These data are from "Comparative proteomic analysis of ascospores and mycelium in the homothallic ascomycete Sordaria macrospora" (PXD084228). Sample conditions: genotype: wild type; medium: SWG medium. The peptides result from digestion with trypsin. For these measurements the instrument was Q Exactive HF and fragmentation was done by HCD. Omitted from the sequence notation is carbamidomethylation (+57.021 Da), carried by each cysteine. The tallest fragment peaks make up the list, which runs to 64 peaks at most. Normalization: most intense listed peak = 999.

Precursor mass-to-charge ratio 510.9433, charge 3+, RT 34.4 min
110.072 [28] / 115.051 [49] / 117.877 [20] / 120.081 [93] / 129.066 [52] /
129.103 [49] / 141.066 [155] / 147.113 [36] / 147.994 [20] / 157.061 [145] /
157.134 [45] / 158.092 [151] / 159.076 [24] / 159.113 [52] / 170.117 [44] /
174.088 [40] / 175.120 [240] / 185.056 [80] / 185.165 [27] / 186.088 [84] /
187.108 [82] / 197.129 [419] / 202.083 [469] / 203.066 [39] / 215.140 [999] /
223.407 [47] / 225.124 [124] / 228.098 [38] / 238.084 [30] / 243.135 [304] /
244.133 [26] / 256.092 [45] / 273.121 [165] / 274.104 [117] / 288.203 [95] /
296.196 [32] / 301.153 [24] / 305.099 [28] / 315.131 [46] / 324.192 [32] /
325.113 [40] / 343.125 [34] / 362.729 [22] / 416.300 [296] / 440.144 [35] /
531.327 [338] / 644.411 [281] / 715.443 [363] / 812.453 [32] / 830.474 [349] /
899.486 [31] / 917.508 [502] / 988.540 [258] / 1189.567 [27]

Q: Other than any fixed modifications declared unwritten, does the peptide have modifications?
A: None.

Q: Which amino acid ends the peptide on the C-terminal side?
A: Arginine [R].

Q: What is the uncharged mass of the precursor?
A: 1529.808 Da, from (m/z − 1.00728) × 3.

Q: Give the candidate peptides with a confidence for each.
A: ELVSNASDALDKIR
Assignment confidence: very high

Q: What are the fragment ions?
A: {"175.12": "y1", "288.20": "y2", "416.30": "y3", "531.33": "y4", "644.41": "y5", "715.44": "y6", "830.47": "y7", "917.51": "y8", "988.54": "y9", "243.14": "b2", "158.09": "y1-NH3", "225.12": "b2-H2O", "324.19": "b3-H2O", "215.14": "a2", "141.07": "AS-H2O internal", "159.08": "AS internal", "159.11": "VS-CO internal", "174.09": "SN-CO internal", "185.06": "SD-H2O internal", "186.09": "NA internal", "187.11": "VS internal", "202.08": "SN internal", "203.07": "SD internal", "256.09": "ASD-H2O internal", "273.12": "SNA internal", "274.10": "ASD internal", "301.15": "VSN internal"}

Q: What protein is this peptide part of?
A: Histidine kinase/HSP90-like ATPase domain-containing protein (SMACR_04445, A0A8S8ZWW4), residues 34 to 47.

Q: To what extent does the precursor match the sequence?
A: That is an error of +2.0 ppm, since the calculated m/z is 510.9423.

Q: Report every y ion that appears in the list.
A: y1, y2, y3, y4, y5, y6, y7, y8 and y9.